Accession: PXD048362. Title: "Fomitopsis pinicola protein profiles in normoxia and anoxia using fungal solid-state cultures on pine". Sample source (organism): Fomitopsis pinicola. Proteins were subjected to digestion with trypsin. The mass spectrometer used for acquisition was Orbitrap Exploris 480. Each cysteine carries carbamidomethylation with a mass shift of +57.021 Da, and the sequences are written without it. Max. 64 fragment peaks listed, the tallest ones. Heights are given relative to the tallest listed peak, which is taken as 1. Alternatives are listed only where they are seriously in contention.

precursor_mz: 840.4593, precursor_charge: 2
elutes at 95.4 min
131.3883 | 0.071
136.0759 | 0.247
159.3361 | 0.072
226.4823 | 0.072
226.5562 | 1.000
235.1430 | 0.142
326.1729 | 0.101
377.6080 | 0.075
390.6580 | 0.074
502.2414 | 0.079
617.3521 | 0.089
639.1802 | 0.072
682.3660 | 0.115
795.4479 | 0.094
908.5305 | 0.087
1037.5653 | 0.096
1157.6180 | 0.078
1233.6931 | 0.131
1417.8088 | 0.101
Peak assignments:
682.37,y5
795.45,y6
908.53,y7
1037.57,y8
1233.69,y10
617.35,y10^2+
235.14,a2
326.17,internal-PVE
136.08,imm(Y)
Proposed sequence: VYPSPVELIMIYQK
How sure: 0.90
Calculated monoisotopic mass: 1678.9004 Da | Precursor error: +2.2 ppm | Backbone bonds with an ion: 5 of 13 | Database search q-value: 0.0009 | Neutral mass: 1678.904 Da | Stretches of unproven order: V1-S4, P5-V6, M10-K14